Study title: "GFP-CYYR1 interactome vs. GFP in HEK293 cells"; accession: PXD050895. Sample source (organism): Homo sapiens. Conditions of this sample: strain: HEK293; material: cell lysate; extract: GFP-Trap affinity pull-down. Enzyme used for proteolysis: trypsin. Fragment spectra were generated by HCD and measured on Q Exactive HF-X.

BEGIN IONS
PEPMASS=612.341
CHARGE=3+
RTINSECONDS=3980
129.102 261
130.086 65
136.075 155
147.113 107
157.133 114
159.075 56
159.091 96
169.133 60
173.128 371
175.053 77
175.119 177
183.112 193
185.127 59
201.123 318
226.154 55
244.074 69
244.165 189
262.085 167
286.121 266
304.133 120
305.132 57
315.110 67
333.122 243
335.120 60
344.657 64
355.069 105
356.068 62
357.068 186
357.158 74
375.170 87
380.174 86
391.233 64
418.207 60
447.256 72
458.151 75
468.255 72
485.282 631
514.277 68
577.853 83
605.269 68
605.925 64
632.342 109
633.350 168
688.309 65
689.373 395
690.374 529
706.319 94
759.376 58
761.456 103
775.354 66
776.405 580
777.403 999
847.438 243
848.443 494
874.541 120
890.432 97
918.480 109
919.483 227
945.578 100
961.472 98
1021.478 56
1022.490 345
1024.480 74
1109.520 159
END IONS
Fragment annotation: y1-18 at 129.102, y2 at 244.165, y7 at 874.541, y1 at 147.113, y6 at 761.456, y8 at 945.578, b9 at 961.472, b8 at 890.432, b6 at 706.319, b7-18^2+ at 380.174, b5 at 605.269, y1-17 at 130.086, b6-18 at 688.309, y3 at 391.233, b6-18^2+ at 344.657, y2-18 at 226.154
Assignment: RTSMETALALEKLFPK
Reliability: fairly high, 90%
Elemental formula: C82H139N21O24S; Monoisotopic mass: 1834.0023 Da; Backbone bonds with an ion: 8 of 15; Organism: Homo sapiens; Precursor neutral mass: 1834.001 Da; Order not shown by the fragments: R1-E5, A7-L8, E11-L13